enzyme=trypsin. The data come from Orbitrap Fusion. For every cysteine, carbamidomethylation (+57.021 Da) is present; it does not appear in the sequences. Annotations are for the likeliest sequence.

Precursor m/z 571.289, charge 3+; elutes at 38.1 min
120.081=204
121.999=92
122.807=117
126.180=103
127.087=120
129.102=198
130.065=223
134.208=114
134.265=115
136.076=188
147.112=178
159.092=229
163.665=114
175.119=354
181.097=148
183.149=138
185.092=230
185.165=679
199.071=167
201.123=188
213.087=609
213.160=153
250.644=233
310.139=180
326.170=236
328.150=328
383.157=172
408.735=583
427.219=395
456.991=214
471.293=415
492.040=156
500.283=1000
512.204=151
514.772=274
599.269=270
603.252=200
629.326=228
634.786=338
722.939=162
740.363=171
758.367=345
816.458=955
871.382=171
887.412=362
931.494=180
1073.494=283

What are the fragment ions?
{"y1": 175.119, "y4": 500.283, "y4^2": 250.644, "y5": 629.326, "y6": 758.367, "y7": 887.412, "y8": 1073.494, "b2": 213.160, "y6-H2O": 740.363, "a2": 185.165, "internal-PTE-H2O": 310.139, "internal-EPV": 326.170, "internal-PTE": 328.150, "internal-VPTE": 427.219, "Imm-W": 159.092}

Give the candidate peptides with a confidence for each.
LVPTEVWEEEPVER, 99%